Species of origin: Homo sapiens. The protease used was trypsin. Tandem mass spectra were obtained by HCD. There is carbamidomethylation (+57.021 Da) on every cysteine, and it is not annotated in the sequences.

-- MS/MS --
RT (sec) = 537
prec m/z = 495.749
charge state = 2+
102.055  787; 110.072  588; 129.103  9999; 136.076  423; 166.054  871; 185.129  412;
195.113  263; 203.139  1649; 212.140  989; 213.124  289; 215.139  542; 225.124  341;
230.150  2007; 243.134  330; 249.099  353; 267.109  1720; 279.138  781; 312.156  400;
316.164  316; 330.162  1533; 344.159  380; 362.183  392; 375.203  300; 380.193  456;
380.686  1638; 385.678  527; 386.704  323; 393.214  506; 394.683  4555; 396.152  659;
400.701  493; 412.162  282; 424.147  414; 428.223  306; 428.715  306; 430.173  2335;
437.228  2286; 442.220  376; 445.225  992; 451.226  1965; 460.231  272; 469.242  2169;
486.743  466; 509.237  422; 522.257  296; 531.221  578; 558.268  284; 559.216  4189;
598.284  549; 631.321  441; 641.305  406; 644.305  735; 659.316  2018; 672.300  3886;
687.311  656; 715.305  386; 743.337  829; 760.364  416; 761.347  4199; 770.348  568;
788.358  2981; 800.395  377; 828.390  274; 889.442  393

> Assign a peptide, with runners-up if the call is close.
1. TKYEHELA	99%

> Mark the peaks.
{"b6++": 394.68, "y6": 761.35, "internal-YEHE": 559.22, "b6": 788.36, "internal-YEH": 430.17, "y4": 469.24, "b5": 659.32, "b2": 230.15, "b7++": 451.23, "internal-EH": 267.11, "y2": 203.14, "b5++": 330.16, "y7++": 445.23, "b2-H2O": 212.14, "y6-H2O": 743.34, "Imm-E": 102.06, "internal-EHE": 396.15, "Imm-H": 110.07, "b6-H2O": 770.35, "y5": 598.28, "internal-EL-CO": 215.14, "b6-H2O++": 385.68, "b3": 393.21, "precursor-H2O++": 486.74, "internal-HEL": 380.19, "a5": 631.32, "Imm-Y": 136.08, "internal-EHEL": 509.24, "a6": 760.36, "y2-H2O": 185.13, "b5-H2O": 641.31, "y7": 889.44, "internal-HEL-H2O": 362.18, "b7-H2O++": 442.22, "internal-EH-H2O": 249.10, "internal-EL-H2O": 225.12, "internal-EL": 243.13, "b3-H2O": 375.20, "b4": 522.26, "b2-NH3": 213.12, "internal-KYEH": 558.27, "internal-YEH-H2O": 412.16}